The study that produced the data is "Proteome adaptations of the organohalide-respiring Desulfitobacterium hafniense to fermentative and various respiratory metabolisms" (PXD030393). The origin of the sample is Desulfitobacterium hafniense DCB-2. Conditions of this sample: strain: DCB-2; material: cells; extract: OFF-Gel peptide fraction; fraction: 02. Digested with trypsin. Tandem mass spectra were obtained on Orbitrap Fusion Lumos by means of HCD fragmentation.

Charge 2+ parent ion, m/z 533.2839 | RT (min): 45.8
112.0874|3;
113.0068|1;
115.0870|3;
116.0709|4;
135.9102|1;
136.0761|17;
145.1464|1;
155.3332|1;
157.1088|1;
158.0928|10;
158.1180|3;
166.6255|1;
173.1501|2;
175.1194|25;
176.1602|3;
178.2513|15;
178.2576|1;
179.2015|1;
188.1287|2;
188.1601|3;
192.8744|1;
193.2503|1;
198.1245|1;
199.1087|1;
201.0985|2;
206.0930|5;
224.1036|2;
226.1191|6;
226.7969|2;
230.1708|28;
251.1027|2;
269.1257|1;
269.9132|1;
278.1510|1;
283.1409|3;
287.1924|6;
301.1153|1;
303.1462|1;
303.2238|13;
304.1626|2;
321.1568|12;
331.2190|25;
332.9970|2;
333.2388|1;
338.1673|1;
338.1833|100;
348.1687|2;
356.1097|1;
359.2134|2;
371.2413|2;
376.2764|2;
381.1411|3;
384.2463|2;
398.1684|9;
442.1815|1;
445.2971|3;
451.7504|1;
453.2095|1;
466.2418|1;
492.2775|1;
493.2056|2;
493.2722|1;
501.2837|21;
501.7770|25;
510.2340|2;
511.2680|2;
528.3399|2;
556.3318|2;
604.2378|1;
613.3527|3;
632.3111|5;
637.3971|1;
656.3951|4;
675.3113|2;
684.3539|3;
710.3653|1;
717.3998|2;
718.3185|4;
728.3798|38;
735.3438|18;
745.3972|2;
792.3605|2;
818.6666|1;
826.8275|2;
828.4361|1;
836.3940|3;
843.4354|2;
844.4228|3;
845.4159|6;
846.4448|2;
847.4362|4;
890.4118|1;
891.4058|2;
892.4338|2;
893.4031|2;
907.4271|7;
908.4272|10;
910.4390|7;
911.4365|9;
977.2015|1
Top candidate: (+229.16)-TPQGDYR
Certainty: probable, 95%
Modifications: a TMT 6/10/11-plex tag on the N-terminus
Chemical formula: C43[13C]4H73N12[15N]O15
Monoisotopic mass: 1064.5454 Da
Share of listed intensity explained: 58%
Backbone bonds with an ion: 5 of 6
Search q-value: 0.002
From protein: Phosphoglucomutase (Dhaf_2815, B8FXC0)
Protein's organism: Desulfitobacterium hafniense
Peak identities:
ion	m/z
imm(R-NH3)	112.0874
imm(Y)	136.0761
y1-H2O	157.1088
y1-NH3	158.0928
y1	175.1194
PQ-CO internal	198.1245
PQ internal	226.1191
cleaved tag	230.1708
PQG internal	283.1409
QGD internal	301.1153
a1	303.2238
y2-NH3	321.1568
b1	331.2190
y2	338.1833
PQGD internal	398.1684
y3	453.2095
y4-NH3	493.2056
y4	510.2340
a3	528.3399
b3	556.3318
b4	613.3527
b5-H2O	710.3653
y6-NH3	718.3185
b5	728.3798
y6	735.3438